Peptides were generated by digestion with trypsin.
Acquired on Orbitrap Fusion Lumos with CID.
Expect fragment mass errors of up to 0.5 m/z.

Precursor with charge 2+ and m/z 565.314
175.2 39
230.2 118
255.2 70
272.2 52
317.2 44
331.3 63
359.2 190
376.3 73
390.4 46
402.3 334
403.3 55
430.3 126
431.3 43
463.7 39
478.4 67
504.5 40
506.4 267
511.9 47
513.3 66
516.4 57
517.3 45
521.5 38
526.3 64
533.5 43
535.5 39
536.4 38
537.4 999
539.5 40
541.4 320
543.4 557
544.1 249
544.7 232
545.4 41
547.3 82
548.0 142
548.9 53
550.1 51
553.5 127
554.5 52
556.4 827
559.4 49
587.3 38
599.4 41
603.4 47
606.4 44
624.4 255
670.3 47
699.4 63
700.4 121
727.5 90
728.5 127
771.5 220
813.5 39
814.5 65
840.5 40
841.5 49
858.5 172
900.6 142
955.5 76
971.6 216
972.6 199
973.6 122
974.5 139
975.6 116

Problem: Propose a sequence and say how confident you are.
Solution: (+229.16)-EFPPGTPR
Certainty: almost certain

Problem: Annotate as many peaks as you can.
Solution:
mz,ion
175.2,y1
272.2,y2
430.3,y4
624.4,y6
771.5,y7
359.2,b1
506.4,b2
603.4,b3
700.4,b4
858.5,b6
955.5,b7
606.4,y6-H2O
840.5,b6-H2O
331.3,a1
478.4,a2
556.4,prec-H2O 2+
431.3,y4 isotope

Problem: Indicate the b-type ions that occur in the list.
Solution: b1, b2, b3, b4, b6 and b7.

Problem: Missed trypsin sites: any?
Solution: Missed sites: 0.